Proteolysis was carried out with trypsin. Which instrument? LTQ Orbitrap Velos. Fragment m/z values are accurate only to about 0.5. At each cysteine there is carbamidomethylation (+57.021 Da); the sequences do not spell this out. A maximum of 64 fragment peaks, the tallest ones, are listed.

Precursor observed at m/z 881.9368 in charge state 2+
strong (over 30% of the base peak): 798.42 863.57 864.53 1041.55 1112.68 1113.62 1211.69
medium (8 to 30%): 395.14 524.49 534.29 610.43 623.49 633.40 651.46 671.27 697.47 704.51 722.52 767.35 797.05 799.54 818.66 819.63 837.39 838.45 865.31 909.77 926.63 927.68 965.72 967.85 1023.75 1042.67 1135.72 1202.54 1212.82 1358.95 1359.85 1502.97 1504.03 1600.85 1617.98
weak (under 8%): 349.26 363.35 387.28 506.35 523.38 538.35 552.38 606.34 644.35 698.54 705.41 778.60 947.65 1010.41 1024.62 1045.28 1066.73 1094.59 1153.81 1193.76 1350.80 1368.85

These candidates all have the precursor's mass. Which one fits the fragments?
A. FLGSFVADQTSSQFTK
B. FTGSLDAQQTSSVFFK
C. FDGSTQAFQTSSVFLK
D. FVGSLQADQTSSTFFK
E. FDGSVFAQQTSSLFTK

Which one? A, FLGSFVADQTSSQFTK. b and y ions matched: 20 for A, 1 for B, 4 for C, 1 for D and 4 for E.

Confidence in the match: very strong
Ions assigned: 395.14 (y3), 523.38 (y4), 610.43 (y5), 697.47 (y6), 798.42 (y7), 926.63 (y8), 1041.55 (y9), 1112.68 (y10), 1211.69 (y11), 606.34 (y11^2), 1358.95 (y12), 1502.97 (y14), 552.38 (b5), 651.46 (b6), 722.52 (b7), 837.39 (b8), 965.72 (b9), 1066.73 (b10), 1153.81 (b11), 1368.85 (b13), 506.35 (y4-NH3), 1094.59 (y10-H2O), 1193.76 (y11-H2O), 387.28 (b4-H2O), 534.29 (b5-H2O), 633.40 (b6-H2O), 704.51 (b7-H2O), 819.63 (b8-H2O), 947.65 (b9-H2O), 1135.72 (b11-H2O), 1350.80 (b13-H2O), 524.49 (a5), 623.49 (a6), 698.54 (y6 isotope), 799.54 (y7 isotope), 838.45 (b8 isotope), 927.68 (y8 isotope), 1042.67 (y9 isotope), 1113.62 (y10 isotope), 1212.82 (y11 isotope)